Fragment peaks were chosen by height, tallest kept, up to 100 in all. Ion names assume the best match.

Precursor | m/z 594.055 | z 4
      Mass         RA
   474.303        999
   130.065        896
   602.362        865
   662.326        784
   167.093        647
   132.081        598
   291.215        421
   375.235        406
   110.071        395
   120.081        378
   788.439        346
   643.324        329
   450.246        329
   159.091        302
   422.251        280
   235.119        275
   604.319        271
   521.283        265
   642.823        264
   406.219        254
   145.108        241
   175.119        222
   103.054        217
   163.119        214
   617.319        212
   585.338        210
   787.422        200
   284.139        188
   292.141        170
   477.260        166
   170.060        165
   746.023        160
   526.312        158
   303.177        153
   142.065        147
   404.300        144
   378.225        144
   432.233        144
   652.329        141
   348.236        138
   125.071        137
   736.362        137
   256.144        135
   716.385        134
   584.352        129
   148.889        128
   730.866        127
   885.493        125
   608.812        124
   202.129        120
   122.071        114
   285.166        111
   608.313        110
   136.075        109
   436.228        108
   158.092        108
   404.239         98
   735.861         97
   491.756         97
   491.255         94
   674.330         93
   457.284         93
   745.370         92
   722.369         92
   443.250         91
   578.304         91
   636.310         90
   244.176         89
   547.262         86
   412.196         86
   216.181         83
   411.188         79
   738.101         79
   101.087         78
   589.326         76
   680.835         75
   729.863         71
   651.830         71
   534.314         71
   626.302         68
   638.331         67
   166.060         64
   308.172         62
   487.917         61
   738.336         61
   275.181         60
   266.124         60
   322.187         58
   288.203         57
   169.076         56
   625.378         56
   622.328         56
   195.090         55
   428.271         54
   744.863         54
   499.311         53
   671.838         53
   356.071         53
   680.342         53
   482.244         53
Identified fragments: 175.12 y1 +R, 288.20 y2 +L, 375.24 y3 +S, 474.30 y4 +V, 602.36 y5 +Q, 788.44 y6 +W, 885.49 y7 +P, 443.25 y7^2, 244.18 b1 +[iTRAQ4plex]-V, 457.28 b4 +VGG, 617.32 b5 +C[Carbamidomethyl], 716.39 b6 +V, 787.42 b7 +A, 491.26 b8^2 +H[Carbamidomethyl], 608.31 b10^2 +PH, 651.83 b11^2 +S, 744.86 b12^2 +W, 158.09 y1-NH3, 584.35 y5-H2O, 585.34 y5-NH3, 482.24 b8-H2O^2, 642.82 b11-H2O^2, 735.86 b12-H2O^2, 216.18 a1, 589.33 a5, 412.20 internal PWQ, 110.07 imm H, 159.09 imm W, 145.11 whole tag, 491.76 b8^2 iso1, 608.81 b10^2 iso1, 643.32 b11-H2O^2 iso1, 736.36 b12-H2O^2 iso1, 745.37 b12^2 iso1
Interpretation: [iTRAQ4plex]-VVGGC[Carbamidomethyl]VAH[Carbamidomethyl]PHSWPWQVSLR 70%; alternatively [iTRAQ4plex]-VVGGC[Carbamidomethyl]VAHPH[Carbamidomethyl]SWPWQVSLR 20%
The peaks do not settle the modification site.
Source protein: Plasminogen (PLG, P00747)
Position in protein: 581-599
Species: Homo sapiens
Precursor neutral mass: 2372.191 Da

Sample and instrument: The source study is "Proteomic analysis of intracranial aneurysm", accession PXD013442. The sample originates from Homo sapiens. Sample conditions: material: brain vessel tissue; groups in itraq mix: control and three intracranial aneurysm subgroups (pooled). Proteins were proteolysed with trypsin. Recorded with HCD fragmentation (instrument: LTQ Orbitrap).